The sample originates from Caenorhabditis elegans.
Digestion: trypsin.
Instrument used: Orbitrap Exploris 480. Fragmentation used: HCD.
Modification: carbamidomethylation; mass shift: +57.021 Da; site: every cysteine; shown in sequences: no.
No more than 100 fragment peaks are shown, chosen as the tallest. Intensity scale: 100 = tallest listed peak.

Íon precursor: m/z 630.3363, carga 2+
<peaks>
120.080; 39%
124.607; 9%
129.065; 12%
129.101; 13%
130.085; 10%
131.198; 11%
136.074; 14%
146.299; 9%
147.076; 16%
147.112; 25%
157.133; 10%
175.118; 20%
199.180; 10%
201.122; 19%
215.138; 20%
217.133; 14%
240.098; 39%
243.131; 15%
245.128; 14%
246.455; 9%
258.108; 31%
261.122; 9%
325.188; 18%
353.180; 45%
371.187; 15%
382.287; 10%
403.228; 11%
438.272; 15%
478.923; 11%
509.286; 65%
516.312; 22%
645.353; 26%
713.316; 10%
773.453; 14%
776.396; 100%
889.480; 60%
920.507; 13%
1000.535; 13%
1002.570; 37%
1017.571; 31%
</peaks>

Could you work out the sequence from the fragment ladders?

Taking the precursor at m/z 630.3363 with its charge of 2+, we get a neutral mass of 1258.658 Da.

y ladder, starting at 19.018 for water plus a proton, read from the C-terminus:
y1 175.118: +156.100 = R
y3 403.228: +228.110 = a gap that fits D + L/I, or E + V, or M + P (order open)
y4 516.312: +113.084 = L/I
y5 645.353: +129.041 = E
y6 776.396: +131.043 = M
y7 889.480: +113.084 = L/I
y8 1002.570: +113.090 = L/I
Remainder from the last y ion to MH+: 257.10 = a gap that fits C(+57.02) + P, or E + Q (order open)

b series, N-terminal residue first, counted from a proton (1.007):
b2 258.108: +257.101 = a gap that fits A + W, or C(+57.02) + P, or E + Q (order open)
b3 371.187: +113.079 = L/I

From these steps alone: (257.101 Da)LLMEL(228.110 Da)R. Each L may be isoleucine.

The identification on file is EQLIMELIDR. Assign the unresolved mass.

257.101 = EQ (calculated 257.101)
228.110 = ID (calculated 228.111)
The whole peptide comes to 1258.659 Da, against 1258.658 measured.

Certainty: confident
Ions assigned: y1 175.118, y3 403.228, y4 516.312, y5 645.353, y6 776.396, y7 889.480, y8 1002.570, b2 258.108, b3 371.187, b2-H2O 240.098, b3-H2O 353.180, int EL-CO 215.138, int EL 243.131